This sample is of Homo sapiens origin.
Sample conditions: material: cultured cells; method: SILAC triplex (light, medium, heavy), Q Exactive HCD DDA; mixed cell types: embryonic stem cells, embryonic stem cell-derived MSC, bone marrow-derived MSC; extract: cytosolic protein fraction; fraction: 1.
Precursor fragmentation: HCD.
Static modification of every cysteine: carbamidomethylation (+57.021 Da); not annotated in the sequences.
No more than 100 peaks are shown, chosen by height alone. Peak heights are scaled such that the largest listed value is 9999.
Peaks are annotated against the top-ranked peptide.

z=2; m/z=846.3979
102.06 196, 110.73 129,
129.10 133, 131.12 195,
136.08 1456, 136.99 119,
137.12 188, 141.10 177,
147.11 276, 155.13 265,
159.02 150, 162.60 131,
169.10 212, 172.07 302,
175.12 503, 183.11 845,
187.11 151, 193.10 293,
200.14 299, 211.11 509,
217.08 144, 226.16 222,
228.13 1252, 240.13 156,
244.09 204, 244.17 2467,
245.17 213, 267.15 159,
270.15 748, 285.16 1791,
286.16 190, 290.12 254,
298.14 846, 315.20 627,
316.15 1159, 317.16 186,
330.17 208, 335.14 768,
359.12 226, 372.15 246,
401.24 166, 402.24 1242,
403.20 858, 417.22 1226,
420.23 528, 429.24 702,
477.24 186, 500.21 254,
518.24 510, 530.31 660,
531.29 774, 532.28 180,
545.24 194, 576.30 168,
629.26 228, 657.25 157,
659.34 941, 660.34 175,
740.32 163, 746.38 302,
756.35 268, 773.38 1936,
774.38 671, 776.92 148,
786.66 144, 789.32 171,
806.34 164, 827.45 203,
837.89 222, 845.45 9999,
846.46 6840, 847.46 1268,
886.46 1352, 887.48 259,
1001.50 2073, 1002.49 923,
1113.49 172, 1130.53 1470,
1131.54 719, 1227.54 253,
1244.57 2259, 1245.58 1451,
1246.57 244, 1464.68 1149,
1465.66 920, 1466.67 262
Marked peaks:
- y1, 147.11
- y2, 244.17
- y3, 315.20
- y4, 402.24
- y5, 531.29
- y6, 659.34
- y7, 773.38
- y8, 886.46
- y9, 1001.50
- y10, 1130.53
- y11, 1244.57
- y13, 1464.68
- b2, 228.13
- b3, 285.16
- b7, 806.34
- y1-H2O, 129.10
- y2-H2O, 226.16
- y7-NH3, 756.35
- y10-NH3, 1113.49
- y11-NH3, 1227.54
- b2-NH3, 211.11
- b3-H2O, 267.15
- b5-NH3, 545.24
- b7-NH3, 789.32
- a2, 200.14
- prec-NH3^2, 837.89
- internal-AP-CO, 141.10
- internal-AP, 169.10
- internal-NG, 172.07
- internal-ES, 217.08
- internal-NE, 244.09
- internal-NGY, 335.14
- internal-NED, 359.12
- internal-NQE, 372.15
- immonium E, 102.06
- immonium Y, 136.08
- y2+i, 245.17
- b3+i, 286.16
- y6+i, 660.34
- y7+i, 774.38
- y8+i, 887.48
- y10+i, 1131.54
- y11+i, 1245.58
Top candidate: INGYNEDINQESAPK [firm]
Precursor mass error: +0.8 ppm; Matched intensity: 47%; Bond coverage: 13 of 14; Protein: DNA replication licensing factor MCM6 (MCM6, Q14566); Taxon: Homo sapiens; Order not shown by the fragments: I1-N2